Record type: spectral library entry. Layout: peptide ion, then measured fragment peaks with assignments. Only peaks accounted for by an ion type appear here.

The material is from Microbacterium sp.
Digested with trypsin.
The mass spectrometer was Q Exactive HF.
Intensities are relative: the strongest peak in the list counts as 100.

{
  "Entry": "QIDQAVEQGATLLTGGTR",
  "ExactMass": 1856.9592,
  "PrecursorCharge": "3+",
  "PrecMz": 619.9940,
  "mz": [604.338, 491.257, 818.479, 390.209, 717.425, 556.274, 539.245, 946.534, 244.092, 315.129, 214.155, 655.339, 258.108, 187.144, 357.175, 215.140],
  "int": [100, 91, 73, 65, 49, 43, 39, 35, 21, 19, 18, 17, 15, 14, 14, 13],
  "assignment": ["y6", "y5", "y8", "y4", "y7", "b5", "b5-NH3", "y10", "int. DQ", "int. DQA", "a2", "b6", "int. EQ", "int. TL-CO", "b3", "int. TL"]
}
Assignment confidence: 99%

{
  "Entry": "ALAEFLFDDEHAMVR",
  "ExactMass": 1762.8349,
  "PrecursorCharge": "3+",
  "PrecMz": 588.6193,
  "mz": [157.133, 185.129, 1119.485, 201.087, 348.155, 972.415, 175.119, 613.329, 476.263, 256.164, 742.361],
  "int": [100, 63, 54, 36, 20, 17, 14, 13, 12, 11, 10],
  "assignment": ["a2", "b2", "y9", "int. AE", "int. AEF", "y8", "y1", "y5", "y4", "b3", "y6"]
}
Assignment confidence: 99%